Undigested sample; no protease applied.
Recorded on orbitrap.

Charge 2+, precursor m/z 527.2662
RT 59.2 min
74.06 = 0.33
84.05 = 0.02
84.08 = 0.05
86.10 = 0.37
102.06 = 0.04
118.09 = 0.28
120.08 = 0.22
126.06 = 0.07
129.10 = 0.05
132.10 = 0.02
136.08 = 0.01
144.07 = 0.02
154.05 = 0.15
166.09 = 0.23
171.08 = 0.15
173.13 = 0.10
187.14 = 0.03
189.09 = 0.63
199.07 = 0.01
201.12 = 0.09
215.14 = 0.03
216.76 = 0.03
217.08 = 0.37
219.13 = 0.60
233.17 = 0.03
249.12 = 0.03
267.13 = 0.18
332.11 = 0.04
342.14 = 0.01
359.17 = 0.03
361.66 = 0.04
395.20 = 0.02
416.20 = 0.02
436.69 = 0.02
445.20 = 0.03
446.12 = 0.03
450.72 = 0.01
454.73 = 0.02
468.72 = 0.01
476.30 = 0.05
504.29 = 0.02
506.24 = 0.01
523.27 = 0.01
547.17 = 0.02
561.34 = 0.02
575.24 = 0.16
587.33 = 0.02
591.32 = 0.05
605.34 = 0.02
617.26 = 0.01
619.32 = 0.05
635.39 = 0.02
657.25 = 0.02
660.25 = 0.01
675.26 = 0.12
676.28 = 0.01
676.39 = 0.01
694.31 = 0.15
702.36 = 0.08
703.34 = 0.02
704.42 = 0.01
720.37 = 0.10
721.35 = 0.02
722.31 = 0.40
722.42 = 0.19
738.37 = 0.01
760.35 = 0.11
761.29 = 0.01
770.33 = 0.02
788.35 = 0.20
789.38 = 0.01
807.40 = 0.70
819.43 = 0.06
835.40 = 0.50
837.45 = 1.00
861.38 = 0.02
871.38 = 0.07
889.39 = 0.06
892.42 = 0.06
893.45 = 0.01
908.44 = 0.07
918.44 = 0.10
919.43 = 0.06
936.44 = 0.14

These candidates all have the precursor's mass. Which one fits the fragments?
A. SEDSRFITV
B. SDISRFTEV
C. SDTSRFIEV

Answer: A
Count of matched b and y ions: 13 for A, 5 for B and 5 for C.

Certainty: 0.99
Interpreted peaks: y_1 (118.09), y_2 (219.13), y_5 (635.39), y_6 (722.42), y_7 (837.45), b_2 (217.08), b_3 (332.11), b_5 (575.24), b_6 (722.31), b_6^2 (361.66), b_7 (835.40), b_8 (936.44), b_8^2 (468.72), y_2-H2O (201.12), y_6-H2O (704.42), b_2-H2O (199.07), b_8-H2O (918.44), a_2 (189.09), a_6 (694.31), a_7 (807.40), int IT-CO (187.14), int IT (215.14), int DSR (359.17), int SRFI (504.29), int DSRF (506.24), imm T (74.06), imm E-H2O (84.05), imm L/I (86.10), imm E (102.06), imm F (120.08)